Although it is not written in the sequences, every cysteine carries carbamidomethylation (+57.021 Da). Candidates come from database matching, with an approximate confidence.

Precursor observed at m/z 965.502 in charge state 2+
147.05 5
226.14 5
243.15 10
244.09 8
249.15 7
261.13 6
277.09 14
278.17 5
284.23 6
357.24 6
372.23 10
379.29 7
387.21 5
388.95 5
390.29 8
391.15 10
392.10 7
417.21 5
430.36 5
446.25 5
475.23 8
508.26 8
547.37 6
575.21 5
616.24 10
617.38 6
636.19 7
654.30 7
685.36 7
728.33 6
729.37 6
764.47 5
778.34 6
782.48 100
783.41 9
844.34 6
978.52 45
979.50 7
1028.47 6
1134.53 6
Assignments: 147.05 (y1 +K) | 475.23 (y4 +AEQ) | 685.36 (y6 +PL) | 782.48 (y7 +P) | 978.52 (y9 +PV) | 1134.53 (y11 +GV) | 277.09 (b2 +EF) | 390.29 (b3 +L) | 387.21 (y3-NH3) | 764.47 (y7-H2O) | 372.23 (b3-H2O) | 616.24 (b5-NH3) | 778.34 (b6-H2O) | 249.15 (a2) | 783.41 (y7 isotope) | 979.50 (y9 isotope)
Best candidate: EFLENYGVPVPPLAEQK
ID confidence: 0.99
Elemental formula: C90H136N20O27; Intensity explained: 62%; Bonds covered: 8 of 16; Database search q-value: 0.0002; Neutral mass: 1928.989 Da; Residues whose order the peaks leave open: E1-F2, E4-Y6, G7-V8, P9-V10, P12-L13, A14-Q16

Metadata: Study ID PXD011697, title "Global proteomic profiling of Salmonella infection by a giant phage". The material is from Salmonella phage SPN3US. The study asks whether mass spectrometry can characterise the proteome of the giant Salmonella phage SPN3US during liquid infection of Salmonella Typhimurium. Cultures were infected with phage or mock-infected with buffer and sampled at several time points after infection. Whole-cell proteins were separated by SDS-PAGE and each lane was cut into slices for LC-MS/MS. Sample conditions: material: cells; medium: M9CA medium with glucose. Digest: trypsin. Mass spectrometer used: Orbitrap Fusion Lumos. Expect fragment mass errors of up to 0.5 m/z.